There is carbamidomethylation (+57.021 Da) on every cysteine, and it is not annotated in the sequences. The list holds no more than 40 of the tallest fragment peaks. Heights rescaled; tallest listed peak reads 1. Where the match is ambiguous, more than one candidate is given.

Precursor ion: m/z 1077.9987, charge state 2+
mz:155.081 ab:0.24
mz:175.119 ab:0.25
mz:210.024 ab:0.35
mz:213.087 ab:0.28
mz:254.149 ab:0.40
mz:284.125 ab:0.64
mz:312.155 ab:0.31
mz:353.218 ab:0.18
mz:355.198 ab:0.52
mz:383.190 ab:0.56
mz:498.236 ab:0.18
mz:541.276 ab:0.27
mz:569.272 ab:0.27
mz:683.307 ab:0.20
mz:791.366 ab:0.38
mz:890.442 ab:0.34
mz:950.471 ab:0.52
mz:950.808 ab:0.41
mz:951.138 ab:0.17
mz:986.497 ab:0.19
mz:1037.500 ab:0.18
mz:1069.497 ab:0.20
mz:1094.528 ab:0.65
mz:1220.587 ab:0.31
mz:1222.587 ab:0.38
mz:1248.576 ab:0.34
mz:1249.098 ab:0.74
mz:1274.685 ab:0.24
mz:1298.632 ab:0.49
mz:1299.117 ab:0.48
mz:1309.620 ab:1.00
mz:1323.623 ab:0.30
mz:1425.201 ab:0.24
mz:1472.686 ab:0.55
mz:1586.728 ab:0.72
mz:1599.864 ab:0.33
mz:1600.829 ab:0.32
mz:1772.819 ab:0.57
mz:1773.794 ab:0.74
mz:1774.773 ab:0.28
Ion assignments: y1 +R (175.119), y6 (791.366), y7 +V (890.442), y8 +F (1037.500), y9 +G (1094.528), y10 +Q (1222.587), y11 +S (1309.620), y12 +Y (1472.686), y13 +N (1586.728), y14 +W (1772.819), b3 +APD (284.125), b4 +V (383.190), b5 +W (569.272), b6 +N (683.307), a4 (355.198), a5 (541.276), prec-NH3++ (1069.497), int PD (213.087), int PDV (312.155), int PDVW (498.236)
Suggested sequence: APDVWNYSQGFVNEEMIR (confidence 99%)
Mods: none | Elemental formula: C96H139N25O30S | Calculated monoisotopic mass: 2153.9840 Da | Share of listed intensity explained: 54% | Backbone bonds with an ion: 11 of 17 | Observed mass: 2153.983 Da | Order not fixed by the main ion series: A1-D3, N13-I17

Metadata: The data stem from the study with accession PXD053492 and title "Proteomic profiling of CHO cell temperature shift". The material is from Cricetulus griseus. Sample details: strain: CHO-K1 (monoclonal antibody producing); material: cells; medium: SFM-II; treatment: temperature shift to 31 °C. The digestion used trypsin. The mass spectrometer used was Orbitrap Eclipse, with HCD as the fragmentation method.